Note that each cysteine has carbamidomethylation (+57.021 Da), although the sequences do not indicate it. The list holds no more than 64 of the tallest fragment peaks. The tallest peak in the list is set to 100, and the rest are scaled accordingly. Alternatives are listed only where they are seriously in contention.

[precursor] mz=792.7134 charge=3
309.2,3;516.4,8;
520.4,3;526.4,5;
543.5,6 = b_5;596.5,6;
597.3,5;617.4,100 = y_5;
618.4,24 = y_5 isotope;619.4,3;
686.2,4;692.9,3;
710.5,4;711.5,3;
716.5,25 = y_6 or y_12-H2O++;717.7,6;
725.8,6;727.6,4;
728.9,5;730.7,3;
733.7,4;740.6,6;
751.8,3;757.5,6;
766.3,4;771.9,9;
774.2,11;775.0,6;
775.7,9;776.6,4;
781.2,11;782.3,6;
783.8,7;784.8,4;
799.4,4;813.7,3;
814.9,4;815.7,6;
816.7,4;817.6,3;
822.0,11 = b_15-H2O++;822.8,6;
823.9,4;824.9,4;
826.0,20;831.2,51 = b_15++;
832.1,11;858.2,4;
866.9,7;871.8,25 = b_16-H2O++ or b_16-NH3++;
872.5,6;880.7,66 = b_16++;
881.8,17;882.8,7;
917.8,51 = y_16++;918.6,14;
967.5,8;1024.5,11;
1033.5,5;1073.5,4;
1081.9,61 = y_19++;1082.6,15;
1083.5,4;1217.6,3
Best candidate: TLDNVAIAEEEKM[+15.9949]EAVPDTER
ID confidence: 0.99
Other contenders: none
Modifications: oxidation on M13; Precursor error: +0.9 ppm; Cleavages seen: 4 of 20; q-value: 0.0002; Protein match: (E3-independent) E2 ubiquitin-conjugating enzyme UBE2O (Ube2o, Q6ZPJ3); Taxon: Mus musculus; Order taken from the database: T1-L2, D3-V5, A6-A15, P17-R21

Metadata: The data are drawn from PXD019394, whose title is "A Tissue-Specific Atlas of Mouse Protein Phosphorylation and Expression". The sample was sourced from Mus musculus. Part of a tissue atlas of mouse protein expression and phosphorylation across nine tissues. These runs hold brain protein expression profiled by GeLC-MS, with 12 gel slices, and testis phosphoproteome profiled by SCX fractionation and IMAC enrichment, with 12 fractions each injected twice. Sample details: run type: fraction series; material: brain; extract: whole proteome, in-gel tryptic digest; fraction: 3. Protease: trypsin. The spectra come from LTQ Orbitrap, and fragmentation was by CID. MS2 resolution: low (0.5 m/z tolerance).